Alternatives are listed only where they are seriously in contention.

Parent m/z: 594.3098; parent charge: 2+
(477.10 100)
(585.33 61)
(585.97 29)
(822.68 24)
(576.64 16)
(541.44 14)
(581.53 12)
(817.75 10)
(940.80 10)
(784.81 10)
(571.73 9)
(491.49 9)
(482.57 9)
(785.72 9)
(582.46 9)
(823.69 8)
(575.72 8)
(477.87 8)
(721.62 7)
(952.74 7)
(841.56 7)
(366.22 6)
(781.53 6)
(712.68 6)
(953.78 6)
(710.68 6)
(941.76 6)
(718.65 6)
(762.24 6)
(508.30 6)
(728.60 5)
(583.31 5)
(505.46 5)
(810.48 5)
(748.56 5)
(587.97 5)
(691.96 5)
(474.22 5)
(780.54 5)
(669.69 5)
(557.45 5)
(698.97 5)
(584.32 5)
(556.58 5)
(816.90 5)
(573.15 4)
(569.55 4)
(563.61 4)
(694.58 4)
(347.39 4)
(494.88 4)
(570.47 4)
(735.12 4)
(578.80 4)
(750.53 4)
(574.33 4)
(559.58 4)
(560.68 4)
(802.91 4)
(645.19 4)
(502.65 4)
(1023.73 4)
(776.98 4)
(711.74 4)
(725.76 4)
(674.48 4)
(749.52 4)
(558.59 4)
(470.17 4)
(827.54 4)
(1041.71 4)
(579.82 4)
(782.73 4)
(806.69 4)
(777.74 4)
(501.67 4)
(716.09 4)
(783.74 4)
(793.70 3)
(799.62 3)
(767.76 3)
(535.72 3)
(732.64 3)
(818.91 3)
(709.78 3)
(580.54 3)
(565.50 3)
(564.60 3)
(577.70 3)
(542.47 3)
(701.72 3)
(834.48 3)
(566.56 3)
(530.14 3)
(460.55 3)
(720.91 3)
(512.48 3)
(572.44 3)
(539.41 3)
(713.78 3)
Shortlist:
#1 FW[Dioxidation]TNFVITK 90%
Mods: dioxidation on W2 | Molecular formula: C58H82N12O15 | Precursor mass error: +2.3 ppm | Matched intensity: 21% | Cleavages seen: 7 of 8 | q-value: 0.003 | Protein: glutathione transferase (SELMODRAFT_125797, D8SVE8) | Position in protein: 99-107 | Species: Selaginella moellendorffii | Residues the ladder does not order: F1-W2
Peak annotations:
b2	366.22
y4	460.55
b4	581.53
p-H2O++	585.33
y6	721.62
b5	728.60
y7	822.68
y7 M+1	823.69
b6	827.54
b7	940.80
b7 M+1	941.76
b8	1041.71

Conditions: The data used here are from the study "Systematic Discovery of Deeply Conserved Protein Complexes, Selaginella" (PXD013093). Origin (species): Selaginella moellendorffii. Recorded for this sample: run type: fraction series; material: green tissue; extract: native protein extract, size exclusion chromatography; fraction: SEC fraction 26. The peptides come from proteins digested with trypsin. Source instrument: Orbitrap Fusion Lumos. MS2 resolution: low (0.5 m/z tolerance).